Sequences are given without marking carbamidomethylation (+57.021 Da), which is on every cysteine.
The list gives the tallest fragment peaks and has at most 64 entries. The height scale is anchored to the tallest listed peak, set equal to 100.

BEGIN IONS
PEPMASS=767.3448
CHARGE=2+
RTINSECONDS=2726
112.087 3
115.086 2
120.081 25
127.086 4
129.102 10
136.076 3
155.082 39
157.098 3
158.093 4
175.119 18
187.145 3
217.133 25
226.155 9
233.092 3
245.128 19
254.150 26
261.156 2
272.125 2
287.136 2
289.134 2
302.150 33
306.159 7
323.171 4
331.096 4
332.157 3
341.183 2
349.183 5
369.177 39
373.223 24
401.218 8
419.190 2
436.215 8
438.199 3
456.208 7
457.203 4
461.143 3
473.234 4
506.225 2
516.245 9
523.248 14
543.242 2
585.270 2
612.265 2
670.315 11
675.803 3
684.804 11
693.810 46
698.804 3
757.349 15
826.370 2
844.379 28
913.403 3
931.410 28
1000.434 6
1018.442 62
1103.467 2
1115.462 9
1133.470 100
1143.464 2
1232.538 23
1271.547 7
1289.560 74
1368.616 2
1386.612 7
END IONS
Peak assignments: 175.119 y1; 349.183 y3; 436.215 y4; 523.248 y5; 670.315 y6; 757.349 y7; 844.379 y8; 931.410 y9; 1018.442 y10; 1133.470 y11; 1232.538 y12; 1289.560 y13; 1386.612 y14; 693.810 y14 2+; 245.128 b2; 302.150 b3; 401.218 b4; 516.245 b5; 158.093 y1-NH3; 332.157 y3-NH3; 419.190 y4-NH3; 506.225 y5-NH3; 826.370 y8-H2O; 913.403 y9-H2O; 457.203 y9-H2O 2+; 1000.434 y10-H2O; 1115.462 y11-H2O; 1271.547 y13-H2O; 684.804 y14-H2O 2+; 585.270 b6-H2O; 217.133 a2; 373.223 a4; 127.086 PG-CO internal; 129.102 GV-CO internal; 155.082 PG internal; 157.098 GV internal; 254.150 PGV internal; 272.125 GVD internal; 369.177 PGVD internal; 456.208 PGVDS internal; 543.242 PGVDSS internal; 112.087 imm R-NH3; 120.081 imm F
Call: FPGVDSSSSFSSSSR 99%
Monoisotopic mass: 1532.6743 Da | Mass error: +0.5 ppm | Protein: Olfactomedin-4 (OLFM4, Q6UX06) | Location: 37-51 | Organism: Homo sapiens | Order not fixed by the main ion series: none

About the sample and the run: Derived from Homo sapiens. Fragmentation: HCD.